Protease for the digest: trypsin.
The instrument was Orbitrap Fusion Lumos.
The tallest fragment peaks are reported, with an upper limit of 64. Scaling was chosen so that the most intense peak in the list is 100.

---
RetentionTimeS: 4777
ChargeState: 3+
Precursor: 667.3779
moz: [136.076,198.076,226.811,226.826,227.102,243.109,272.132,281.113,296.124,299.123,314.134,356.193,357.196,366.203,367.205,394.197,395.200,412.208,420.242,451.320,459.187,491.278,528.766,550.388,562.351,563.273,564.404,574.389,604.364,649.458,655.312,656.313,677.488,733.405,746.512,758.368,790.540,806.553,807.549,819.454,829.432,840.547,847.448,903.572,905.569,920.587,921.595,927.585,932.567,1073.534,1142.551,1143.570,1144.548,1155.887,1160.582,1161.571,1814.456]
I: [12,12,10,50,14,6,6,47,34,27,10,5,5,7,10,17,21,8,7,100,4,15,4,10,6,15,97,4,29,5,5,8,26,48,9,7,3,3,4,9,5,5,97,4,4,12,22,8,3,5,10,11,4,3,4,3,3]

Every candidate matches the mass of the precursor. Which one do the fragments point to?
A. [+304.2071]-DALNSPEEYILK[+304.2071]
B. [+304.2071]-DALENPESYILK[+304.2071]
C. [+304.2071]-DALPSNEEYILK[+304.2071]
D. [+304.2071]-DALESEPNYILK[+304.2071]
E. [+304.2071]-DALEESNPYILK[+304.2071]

Answer: B

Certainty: very high, 99%
Annotation: 451.320 (y1); 564.404 (y2); 677.488 (y3); 840.547 (y4); 927.585 (y5); 420.242 (b1); 491.278 (b2); 604.364 (b3); 733.405 (b4); 847.448 (b5); 1073.534 (b7); 1160.582 (b8); 829.432 (b5-H2O); 819.454 (a5); 227.102 (internal PE); 296.124 (internal PES-H2O); 314.134 (internal PES); 136.076 (imm(Y))